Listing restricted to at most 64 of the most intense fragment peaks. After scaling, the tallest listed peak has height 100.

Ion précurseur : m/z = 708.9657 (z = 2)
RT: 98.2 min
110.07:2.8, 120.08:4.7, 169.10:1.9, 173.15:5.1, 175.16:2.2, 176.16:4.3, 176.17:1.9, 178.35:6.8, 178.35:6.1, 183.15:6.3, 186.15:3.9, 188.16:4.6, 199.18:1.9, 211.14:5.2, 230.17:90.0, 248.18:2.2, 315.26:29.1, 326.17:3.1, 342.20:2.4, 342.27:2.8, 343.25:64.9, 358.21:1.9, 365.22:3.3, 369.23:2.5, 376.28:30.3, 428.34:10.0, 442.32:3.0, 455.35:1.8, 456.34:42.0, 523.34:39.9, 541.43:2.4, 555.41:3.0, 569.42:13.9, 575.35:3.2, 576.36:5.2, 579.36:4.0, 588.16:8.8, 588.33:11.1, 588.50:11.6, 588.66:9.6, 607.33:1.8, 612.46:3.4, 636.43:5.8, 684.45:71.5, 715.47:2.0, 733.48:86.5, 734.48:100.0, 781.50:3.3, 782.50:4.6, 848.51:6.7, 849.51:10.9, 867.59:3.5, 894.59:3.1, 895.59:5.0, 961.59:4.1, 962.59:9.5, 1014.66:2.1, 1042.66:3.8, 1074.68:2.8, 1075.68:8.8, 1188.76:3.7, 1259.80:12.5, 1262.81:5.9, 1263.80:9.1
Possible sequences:
1. [+229.1629]-LILDPIFK[+229.1629]: confident
Mods: a TMT 6/10/11-plex tag on the N-terminus and a TMT 6/10/11-plex tag on K8
Precursor error: +0.8 ppm
Matched intensity: 64%
Backbone bonds with an ion: 7 of 7
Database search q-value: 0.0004
Peptide ends: one end was not made by the enzyme
Assignments: 376.28 = y1, 523.34 = y2, 636.43 = y3, 733.48 = y4, 848.51 = y5, 961.59 = y6, 1074.68 = y7, 343.25 = b1, 456.34 = b2, 569.42 = b3, 684.45 = b4, 781.50 = b5, 894.59 = b6, 715.47 = y4-H2O, 315.26 = a1, 428.34 = a2, 541.43 = a3, 183.15 = int PI-CO, 211.14 = int PI, 326.17 = int LDP, 342.20 = int ILD, 358.21 = int PIF, 120.08 = immonium F, 230.17 = cleaved tag

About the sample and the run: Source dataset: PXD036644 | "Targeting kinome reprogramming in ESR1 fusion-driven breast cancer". The study's record names Homo sapiens and Mus musculus. Sample details: material: patient-derived xenograft tumor; clinical group: ER-positive breast cancer; fraction: 04. Protease for the digest: trypsin. Instrument: LTQ Orbitrap (fragmentation by HCD).